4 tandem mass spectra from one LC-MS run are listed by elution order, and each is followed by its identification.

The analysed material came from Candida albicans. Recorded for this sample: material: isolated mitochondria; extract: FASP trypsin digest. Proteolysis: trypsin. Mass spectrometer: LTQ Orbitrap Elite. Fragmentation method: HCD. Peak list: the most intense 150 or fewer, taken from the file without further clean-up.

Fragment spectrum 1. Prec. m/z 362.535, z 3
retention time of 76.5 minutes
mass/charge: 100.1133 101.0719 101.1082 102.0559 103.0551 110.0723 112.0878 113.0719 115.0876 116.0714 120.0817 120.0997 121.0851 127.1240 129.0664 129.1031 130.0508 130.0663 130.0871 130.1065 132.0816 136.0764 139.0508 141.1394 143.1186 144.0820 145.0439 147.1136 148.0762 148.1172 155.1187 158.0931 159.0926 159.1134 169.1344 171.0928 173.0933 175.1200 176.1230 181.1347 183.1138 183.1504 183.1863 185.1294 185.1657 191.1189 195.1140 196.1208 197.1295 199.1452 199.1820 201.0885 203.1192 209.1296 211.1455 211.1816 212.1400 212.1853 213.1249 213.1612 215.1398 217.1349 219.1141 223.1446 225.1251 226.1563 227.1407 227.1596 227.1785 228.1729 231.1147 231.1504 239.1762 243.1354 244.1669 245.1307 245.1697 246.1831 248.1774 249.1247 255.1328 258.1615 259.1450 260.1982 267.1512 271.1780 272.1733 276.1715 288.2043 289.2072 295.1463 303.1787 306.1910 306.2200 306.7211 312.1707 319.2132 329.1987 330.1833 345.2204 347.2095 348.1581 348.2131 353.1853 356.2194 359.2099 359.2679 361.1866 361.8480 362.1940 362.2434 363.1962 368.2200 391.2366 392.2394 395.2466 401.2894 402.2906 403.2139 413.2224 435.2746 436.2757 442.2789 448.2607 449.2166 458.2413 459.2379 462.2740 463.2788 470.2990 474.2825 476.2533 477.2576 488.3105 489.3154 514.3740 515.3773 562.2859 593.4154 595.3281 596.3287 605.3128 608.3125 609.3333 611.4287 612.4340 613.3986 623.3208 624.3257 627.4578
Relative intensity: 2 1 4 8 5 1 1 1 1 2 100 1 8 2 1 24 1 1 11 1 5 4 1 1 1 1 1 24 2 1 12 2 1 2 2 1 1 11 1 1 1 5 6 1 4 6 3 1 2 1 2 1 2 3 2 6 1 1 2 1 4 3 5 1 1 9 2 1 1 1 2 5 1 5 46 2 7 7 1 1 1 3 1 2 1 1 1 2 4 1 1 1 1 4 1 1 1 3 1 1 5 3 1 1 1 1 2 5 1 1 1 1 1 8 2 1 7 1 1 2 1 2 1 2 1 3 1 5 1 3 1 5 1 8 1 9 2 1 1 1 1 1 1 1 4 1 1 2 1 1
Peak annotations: 147.1136 -> y1 | 244.1669 -> y2 | 391.2366 -> y3 | 196.1208 -> y3++ | 462.2740 -> y4 | 276.1715 -> b2 | 347.2095 -> b3 | 476.2533 -> b4 | 623.3208 -> b5 | 129.1031 -> y1-H2O | 130.0871 -> y1-NH3 | 226.1563 -> y2-H2O | 227.1407 -> y2-NH3 | 258.1615 -> b2-H2O | 259.1450 -> b2-NH3 | 329.1987 -> b3-H2O | 330.1833 -> b3-NH3 | 458.2413 -> b4-H2O | 605.3128 -> b5-H2O | 101.1082 -> a1 | 248.1774 -> a2 | 319.2132 -> a3 | 448.2607 -> a4 | 595.3281 -> a5 | 173.0933 -> int AE-CO | 191.1189 -> int FA-CO | 201.0885 -> int AE | 217.1349 -> int FP-CO | 219.1141 -> int FA | 245.1307 -> int FP | 348.1581 -> int FAE | 102.0559 -> imm E | 120.0817 -> imm F | 121.0851 -> imm F iso1 | 148.1172 -> y1 iso1 | 227.1596 -> y2-H2O iso1 | 245.1697 -> y2 iso1 | 348.2131 -> b3 iso1 | 392.2394 -> y3 iso1 | 463.2788 -> y4 iso1 | 477.2576 -> b4 iso1 | 596.3287 -> a5 iso1 | 624.3257 -> b5 iso1
Likeliest peptide: KFAEFAFPK picked at isotope +1
Certainty: almost certain, 99%
Theoretical neutral mass: 1083.5753 Da
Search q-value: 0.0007
Residues whose order the peaks leave open: K1-F2

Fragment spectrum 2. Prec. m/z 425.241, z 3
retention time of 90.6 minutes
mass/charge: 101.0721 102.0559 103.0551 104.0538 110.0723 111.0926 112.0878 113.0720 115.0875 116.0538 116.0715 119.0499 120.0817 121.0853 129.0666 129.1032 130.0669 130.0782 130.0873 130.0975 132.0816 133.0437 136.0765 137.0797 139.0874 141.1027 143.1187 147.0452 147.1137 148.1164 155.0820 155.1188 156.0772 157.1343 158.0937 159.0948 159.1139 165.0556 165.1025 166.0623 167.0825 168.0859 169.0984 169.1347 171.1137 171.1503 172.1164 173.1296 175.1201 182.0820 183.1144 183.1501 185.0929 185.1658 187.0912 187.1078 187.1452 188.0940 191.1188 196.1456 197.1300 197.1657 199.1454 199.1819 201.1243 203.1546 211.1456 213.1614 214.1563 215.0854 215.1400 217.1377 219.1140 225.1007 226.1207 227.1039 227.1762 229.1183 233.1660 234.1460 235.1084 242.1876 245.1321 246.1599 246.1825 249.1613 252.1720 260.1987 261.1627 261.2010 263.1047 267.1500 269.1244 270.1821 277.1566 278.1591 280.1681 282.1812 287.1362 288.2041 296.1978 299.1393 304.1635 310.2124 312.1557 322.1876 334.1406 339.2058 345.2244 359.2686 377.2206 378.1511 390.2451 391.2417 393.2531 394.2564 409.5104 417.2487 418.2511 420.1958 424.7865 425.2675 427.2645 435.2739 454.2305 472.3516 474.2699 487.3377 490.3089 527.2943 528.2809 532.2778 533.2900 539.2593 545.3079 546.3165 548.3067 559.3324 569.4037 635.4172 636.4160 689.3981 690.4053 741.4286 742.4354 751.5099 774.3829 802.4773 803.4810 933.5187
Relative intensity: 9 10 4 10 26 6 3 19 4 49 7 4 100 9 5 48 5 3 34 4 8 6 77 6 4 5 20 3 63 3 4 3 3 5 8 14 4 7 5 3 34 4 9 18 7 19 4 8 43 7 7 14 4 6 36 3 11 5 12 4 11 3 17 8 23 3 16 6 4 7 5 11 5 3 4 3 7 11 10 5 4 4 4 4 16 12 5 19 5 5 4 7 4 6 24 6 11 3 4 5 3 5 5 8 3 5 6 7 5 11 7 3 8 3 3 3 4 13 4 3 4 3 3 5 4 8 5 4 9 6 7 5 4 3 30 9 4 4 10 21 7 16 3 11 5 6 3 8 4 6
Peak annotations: 175.1201 -> y1 | 304.1635 -> y2 | 545.3079 -> y4 | 741.4286 -> y6 | 199.1454 -> b2 | 270.1821 -> b3 | 417.2487 -> b4 | 532.2778 -> b5 | 158.0937 -> y1-NH3 | 287.1362 -> y2-NH3 | 527.2943 -> y4-H2O | 528.2809 -> y4-NH3 | 252.1720 -> b3-H2O | 171.1503 -> a2 | 242.1876 -> a3 | 312.1557 -> int DPV | 334.1406 -> int AFD | 101.0721 -> imm Q | 102.0559 -> imm E | 112.0878 -> imm R-NH3 | 120.0817 -> imm F | 121.0853 -> imm F iso1 | 418.2511 -> b4 iso1 | 546.3165 -> y4 iso1 | 742.4354 -> y6 iso1
Likeliest peptide: VVAFDPVQIER picked at isotope +1
Certainty: almost certain, 99%
Theoretical neutral mass: 1271.6874 Da
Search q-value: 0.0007
Residues whose order the peaks leave open: P6-V7, Q8-I9

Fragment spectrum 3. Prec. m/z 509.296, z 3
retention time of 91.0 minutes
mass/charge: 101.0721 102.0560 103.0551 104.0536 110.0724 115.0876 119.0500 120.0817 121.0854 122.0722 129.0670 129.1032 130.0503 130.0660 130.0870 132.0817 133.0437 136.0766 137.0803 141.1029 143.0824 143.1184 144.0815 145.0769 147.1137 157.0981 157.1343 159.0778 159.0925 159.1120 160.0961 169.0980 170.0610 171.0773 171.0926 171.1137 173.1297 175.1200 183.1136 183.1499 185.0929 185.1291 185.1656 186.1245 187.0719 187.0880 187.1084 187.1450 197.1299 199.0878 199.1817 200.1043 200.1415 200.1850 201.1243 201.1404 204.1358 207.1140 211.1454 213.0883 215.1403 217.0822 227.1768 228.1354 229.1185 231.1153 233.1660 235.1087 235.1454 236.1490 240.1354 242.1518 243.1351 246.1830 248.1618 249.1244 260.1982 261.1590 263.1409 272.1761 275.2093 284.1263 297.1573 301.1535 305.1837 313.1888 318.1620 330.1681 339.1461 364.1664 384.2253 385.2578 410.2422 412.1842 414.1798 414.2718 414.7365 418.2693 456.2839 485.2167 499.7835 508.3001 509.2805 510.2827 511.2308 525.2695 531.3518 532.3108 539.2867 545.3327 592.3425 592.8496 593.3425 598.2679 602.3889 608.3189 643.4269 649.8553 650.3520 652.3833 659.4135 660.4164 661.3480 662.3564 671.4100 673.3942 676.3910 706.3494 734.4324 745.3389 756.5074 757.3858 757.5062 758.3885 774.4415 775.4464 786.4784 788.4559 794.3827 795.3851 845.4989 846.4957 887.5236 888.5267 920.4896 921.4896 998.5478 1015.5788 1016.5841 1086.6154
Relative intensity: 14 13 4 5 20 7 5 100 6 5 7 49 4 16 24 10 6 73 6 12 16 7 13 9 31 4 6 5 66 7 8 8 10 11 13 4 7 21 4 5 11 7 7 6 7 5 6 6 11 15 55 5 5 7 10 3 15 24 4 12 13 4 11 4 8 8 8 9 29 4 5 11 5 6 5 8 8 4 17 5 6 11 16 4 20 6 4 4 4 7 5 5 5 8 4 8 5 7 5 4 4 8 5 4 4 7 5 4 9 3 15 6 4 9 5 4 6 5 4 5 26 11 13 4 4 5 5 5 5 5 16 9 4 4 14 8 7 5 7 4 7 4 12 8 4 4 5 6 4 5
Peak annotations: 147.1137 -> y1 | 275.2093 -> y2 | 532.3108 -> y4 | 774.4415 -> y6 | 887.5236 -> y7 | 1015.5788 -> y8 | 1086.6154 -> y9 | 592.3425 -> y10++ | 649.8553 -> y11++ | 227.1768 -> b2 | 129.1032 -> y1-H2O | 130.0870 -> y1-NH3 | 385.2578 -> y3-H2O | 998.5478 -> y8-NH3 | 499.7835 -> y8-NH3++ | 199.1817 -> a2 | 101.0721 -> imm Q | 102.0560 -> imm E | 200.1850 -> a2 iso1 | 592.8496 -> y10++ iso1 | 650.3520 -> y11++ iso1 | 775.4464 -> y6 iso1 | 888.5267 -> y7 iso1 | 1016.5841 -> y8 iso1
Likeliest peptide: IIDPAQLIEEQKK picked at isotope +1
Certainty: almost certain, 99%
Theoretical neutral mass: 1523.8559 Da
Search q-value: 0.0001
Residues whose order the peaks leave open: I8-E9, E10-Q11

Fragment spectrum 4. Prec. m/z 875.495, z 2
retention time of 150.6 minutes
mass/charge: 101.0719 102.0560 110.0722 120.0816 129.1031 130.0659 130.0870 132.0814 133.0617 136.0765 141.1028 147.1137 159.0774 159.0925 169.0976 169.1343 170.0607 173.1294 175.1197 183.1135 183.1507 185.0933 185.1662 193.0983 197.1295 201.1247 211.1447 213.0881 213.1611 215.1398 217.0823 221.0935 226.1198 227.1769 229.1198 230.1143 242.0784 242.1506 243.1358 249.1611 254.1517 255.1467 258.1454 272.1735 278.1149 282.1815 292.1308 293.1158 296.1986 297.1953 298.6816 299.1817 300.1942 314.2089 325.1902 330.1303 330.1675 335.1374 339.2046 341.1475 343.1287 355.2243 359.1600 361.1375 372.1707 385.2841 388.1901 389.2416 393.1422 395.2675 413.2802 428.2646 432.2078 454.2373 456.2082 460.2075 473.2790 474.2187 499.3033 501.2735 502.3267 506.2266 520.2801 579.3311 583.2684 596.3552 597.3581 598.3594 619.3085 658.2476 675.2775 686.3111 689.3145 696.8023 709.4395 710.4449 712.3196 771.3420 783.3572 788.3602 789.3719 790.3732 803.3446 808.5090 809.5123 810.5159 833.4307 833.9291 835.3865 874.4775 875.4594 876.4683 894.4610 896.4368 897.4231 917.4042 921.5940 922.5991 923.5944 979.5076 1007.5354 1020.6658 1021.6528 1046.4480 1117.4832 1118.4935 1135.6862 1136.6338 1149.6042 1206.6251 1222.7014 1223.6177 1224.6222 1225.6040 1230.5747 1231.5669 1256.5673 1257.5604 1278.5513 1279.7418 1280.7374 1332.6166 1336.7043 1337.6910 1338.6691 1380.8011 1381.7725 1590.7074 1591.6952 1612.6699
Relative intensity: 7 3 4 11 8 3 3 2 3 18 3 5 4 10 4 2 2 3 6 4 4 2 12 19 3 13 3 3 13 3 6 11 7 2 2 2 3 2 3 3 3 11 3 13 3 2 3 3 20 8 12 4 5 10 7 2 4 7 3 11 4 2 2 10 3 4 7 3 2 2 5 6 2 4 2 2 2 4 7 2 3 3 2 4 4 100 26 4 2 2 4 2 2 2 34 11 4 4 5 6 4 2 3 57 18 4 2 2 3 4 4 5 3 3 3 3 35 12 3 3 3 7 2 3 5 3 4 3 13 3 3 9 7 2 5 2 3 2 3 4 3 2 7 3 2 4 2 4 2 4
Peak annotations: 147.1137 -> y1 | 389.2416 -> y3 | 502.3267 -> y4 | 894.4610 -> y7 | 1223.6177 -> y10 | 1336.7043 -> y11 | 201.1247 -> b2 | 314.2089 -> b3 | 413.2802 -> b4 | 129.1031 -> y1-H2O | 130.0870 -> y1-NH3 | 258.1454 -> y2-H2O | 183.1135 -> b2-H2O | 296.1986 -> b3-H2O | 395.2675 -> b4-H2O | 173.1294 -> a2 | 385.2841 -> a4 | 102.0560 -> imm E | 136.0765 -> imm Y | 1224.6222 -> y10 iso1
Likeliest peptide: LSLVISEINDYLIEK picked at isotope +1
Certainty: highly likely, 90%
Theoretical neutral mass: 1747.9608 Da
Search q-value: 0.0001
Residues whose order the peaks leave open: L1-S2, S6-I8, N9-Y11, I13-E14